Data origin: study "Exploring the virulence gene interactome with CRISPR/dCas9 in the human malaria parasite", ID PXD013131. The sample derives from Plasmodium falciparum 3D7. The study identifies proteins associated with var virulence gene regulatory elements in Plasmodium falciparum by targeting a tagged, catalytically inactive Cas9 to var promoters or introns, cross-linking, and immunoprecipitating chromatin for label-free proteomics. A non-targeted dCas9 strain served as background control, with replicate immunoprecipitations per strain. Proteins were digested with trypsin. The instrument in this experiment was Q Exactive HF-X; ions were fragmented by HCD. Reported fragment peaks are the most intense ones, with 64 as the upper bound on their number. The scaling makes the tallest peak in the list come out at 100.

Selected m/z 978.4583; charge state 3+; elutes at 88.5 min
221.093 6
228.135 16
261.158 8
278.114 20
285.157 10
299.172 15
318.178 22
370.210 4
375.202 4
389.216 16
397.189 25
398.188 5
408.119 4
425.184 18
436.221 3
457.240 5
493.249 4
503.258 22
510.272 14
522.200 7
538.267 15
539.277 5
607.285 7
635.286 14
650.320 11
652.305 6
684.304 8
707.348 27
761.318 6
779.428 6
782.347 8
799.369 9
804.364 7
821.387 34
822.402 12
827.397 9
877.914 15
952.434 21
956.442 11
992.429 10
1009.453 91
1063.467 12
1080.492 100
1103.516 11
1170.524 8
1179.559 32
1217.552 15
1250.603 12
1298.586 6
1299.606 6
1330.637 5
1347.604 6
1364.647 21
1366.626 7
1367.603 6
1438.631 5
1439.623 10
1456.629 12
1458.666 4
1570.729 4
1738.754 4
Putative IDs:
1. GYGFINFENQQSAINAVAGMNGFNAGNK [0.99]
PTMs: none; Elemental formula: C128H189N37O41S; Monoisotopic mass: 2932.3562 Da; Mass error: -1.1 ppm; Matched intensity: 78%; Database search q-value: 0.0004; Protein's organism: Plasmodium falciparum; Observed mass: 2932.353 Da
Labelled peaks:
* 1080.49 = y11
* 1009.45 = y10
* 821.39 = y8
* 1179.56 = y12
* 707.35 = y7
* 397.19 = a4
* 503.26 = y5
* 318.18 = y3
* 1364.65 = y14
* 952.43 = y9
* 278.11 = b3
* 425.18 = b4
* 228.14 = int. IN
* 389.22 = y4
* 299.17 = int. AIN
* 538.27 = b5
* 510.27 = a5
* 635.29 = b6-NH3
* 1063.47 = y11-NH3
* 1250.60 = y13
* 650.32 = y6
* 285.16 = int. NAV
* 1439.62 = b13-NH3
* 992.43 = y10-NH3
* 782.35 = b7-NH3
* 1170.52 = b10
* 261.16 = y2
* 804.36 = y8-NH3
* 652.31 = b6
* 1298.59 = b11
* 1367.60 = b12-H2O
* 1347.60 = y14-NH3
* 221.09 = b2
* 1438.63 = b13-H2O
* 375.20 = int. FIN
* 370.21 = int. AINA